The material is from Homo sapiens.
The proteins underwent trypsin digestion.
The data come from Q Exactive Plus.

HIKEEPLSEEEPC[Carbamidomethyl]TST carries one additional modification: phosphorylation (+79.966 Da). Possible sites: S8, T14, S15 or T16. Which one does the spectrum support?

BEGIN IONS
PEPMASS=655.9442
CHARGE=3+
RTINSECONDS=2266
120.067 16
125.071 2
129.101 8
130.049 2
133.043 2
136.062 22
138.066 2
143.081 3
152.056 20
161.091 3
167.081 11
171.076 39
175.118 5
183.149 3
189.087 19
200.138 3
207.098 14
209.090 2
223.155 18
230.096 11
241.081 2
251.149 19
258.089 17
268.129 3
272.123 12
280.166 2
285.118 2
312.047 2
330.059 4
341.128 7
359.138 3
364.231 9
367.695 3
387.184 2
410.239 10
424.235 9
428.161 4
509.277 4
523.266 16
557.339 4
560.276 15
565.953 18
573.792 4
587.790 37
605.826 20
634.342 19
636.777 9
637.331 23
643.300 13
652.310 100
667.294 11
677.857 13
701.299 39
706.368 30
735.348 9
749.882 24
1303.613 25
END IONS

When tested against b10^2 at 636.777 and b11^2 at 701.299, the placement at S8 holds and the placement at T14 does not. The observation of y2 at 207.098, b10^2 at 636.777 and b11^2 at 701.299 is consistent with S8 and inconsistent with S15. The evidence from y1 at 120.067, y2 at 207.098 and b11^2 at 701.299 fits S8 and not T16. The site is S8, that is, HIKEEPLS[Phospho]EEEPC[Carbamidomethyl]TST.

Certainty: 99%
Labelled peaks: 120.067 -> y1; 207.098 -> y2; 251.149 -> b2; 637.331 -> b5; 367.695 -> b6^2; 424.235 -> b7^2; 636.777 -> b10^2; 701.299 -> b11^2; 189.087 -> y2-18; 523.266 -> b9-98^2; 587.790 -> b10-98^2; 1303.613 -> b11-98; 652.310 -> b11-98^2; 223.155 -> a2; 230.096 -> int. PC[Carbamidomethyl]-28; 258.089 -> int. PC[Carbamidomethyl]; 341.128 -> int. PC[Carbamidomethyl]T-18; 359.138 -> int. PC[Carbamidomethyl]T; 387.184 -> int. KEE; 133.043 -> imm(C(cam))